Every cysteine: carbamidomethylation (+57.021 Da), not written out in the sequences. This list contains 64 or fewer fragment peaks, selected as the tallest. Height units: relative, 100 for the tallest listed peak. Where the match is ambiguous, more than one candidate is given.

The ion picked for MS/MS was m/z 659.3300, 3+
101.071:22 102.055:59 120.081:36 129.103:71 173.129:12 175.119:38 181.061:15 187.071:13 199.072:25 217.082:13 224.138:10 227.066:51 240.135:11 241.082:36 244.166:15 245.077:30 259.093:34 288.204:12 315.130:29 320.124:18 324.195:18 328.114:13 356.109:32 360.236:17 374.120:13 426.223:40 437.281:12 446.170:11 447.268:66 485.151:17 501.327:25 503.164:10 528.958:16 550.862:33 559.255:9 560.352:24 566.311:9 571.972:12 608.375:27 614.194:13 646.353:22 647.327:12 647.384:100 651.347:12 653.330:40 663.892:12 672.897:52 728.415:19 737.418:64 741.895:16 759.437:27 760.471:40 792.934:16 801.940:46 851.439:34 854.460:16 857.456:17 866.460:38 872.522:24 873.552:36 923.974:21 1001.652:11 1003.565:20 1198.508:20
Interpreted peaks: 175.119: y1 +R | 360.236: y3 +GK | 447.268: y4 +S | 224.138: y4 2+ | 560.352: y5 +I | 647.384: y6 +S | 324.195: y6 2+ | 760.471: y7 +L | 873.552: y8 +L | 437.281: y8 2+ | 1001.652: y9 +K | 501.327: y9 2+ | 550.862: y10 2+ +V | 608.375: y11 2+ +D | 672.897: y12 2+ +E | 737.418: y13 2+ +E | 801.940: y14 2+ +E | 866.460: y15 2+ +E | 923.974: y16 2+ +D | 245.077: b2 +ED | 374.120: b3 +E | 503.164: b4 +E | 663.892: y12-H2O 2+ | 728.415: y13-H2O 2+ | 792.934: y14-H2O 2+ | 857.456: y15-H2O 2+ | 227.066: b2-H2O | 356.109: b3-H2O | 485.151: b4-H2O | 614.194: b5-H2O | 1198.508: b10-H2O | 102.055: a1 | 217.082: a2 | 653.330: p-H2O 3+ | 241.082: EE-H2O internal | 259.093: EE internal
Best hit: EDEEEEDVKLLSISGKR (0.99)
Modified residues: none
Precursor mass error: -3.2 ppm
Intensity explained: 66%
Bonds covered: 15 of 16
Protein match: Nucleophosmin (NPM1, P06748)
Residues: 126-142
Neutral mass: 1974.968 Da

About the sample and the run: The sample was taken from Homo sapiens. Sample conditions: strain: K562; material: nuclear fraction; extract: total protein; method: nanoLC-MS/MS Q Exactive Plus, data-dependent. Peptide fragmentation: HCD.